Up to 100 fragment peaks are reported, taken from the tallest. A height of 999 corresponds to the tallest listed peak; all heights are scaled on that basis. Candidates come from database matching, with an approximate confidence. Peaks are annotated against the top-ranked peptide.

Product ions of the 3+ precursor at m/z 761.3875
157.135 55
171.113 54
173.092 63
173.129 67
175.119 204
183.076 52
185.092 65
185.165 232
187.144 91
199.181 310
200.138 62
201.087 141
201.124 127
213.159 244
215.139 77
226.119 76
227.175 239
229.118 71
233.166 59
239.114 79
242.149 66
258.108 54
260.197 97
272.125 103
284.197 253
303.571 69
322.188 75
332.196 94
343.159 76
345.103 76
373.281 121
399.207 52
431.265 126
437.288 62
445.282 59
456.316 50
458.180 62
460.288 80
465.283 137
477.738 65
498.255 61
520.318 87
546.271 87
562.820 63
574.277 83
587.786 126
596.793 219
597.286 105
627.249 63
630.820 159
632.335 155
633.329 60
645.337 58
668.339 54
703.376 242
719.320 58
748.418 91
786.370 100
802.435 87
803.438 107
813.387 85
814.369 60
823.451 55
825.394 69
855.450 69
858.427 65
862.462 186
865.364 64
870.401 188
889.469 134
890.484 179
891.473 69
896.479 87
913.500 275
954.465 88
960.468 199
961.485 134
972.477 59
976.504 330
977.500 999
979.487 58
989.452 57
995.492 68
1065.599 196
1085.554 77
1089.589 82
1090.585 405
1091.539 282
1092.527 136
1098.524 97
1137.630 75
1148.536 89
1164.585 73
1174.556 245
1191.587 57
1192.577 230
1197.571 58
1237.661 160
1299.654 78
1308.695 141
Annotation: 175.119 -> y1 | 322.188 -> y2 | 477.738 -> b10-H2O(2+) | 786.370 -> b8 | 813.387 -> y6 | 870.401 -> y7 | 954.465 -> b10-H2O | 972.477 -> b10 | 1085.554 -> b11 | 1098.524 -> y9 | 1197.571 -> y10 | 1299.654 -> b13
Peptide matches:
- LRGEAGSDVSLVDLGFQTDFR - probable, 90%
Mods: none
Chemical formula: C99H156N28O34
Monoisotopic mass: 2281.1339 Da
Bonds covered: 9 of 20
Organism: Bos taurus
Measured neutral mass: 2281.141 Da
Order not shown by the fragments: L1-D8, V9-S10, F16-D19

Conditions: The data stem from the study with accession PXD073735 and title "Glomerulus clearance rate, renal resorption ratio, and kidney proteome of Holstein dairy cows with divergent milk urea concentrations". Source organism: Bos taurus. The sample: strain: German Holstein; material: kidney cortex and medulla; medium: total mixed ration, 15% crude protein. Proteolytic enzyme: trypsin. The instrument was Q Exactive HF.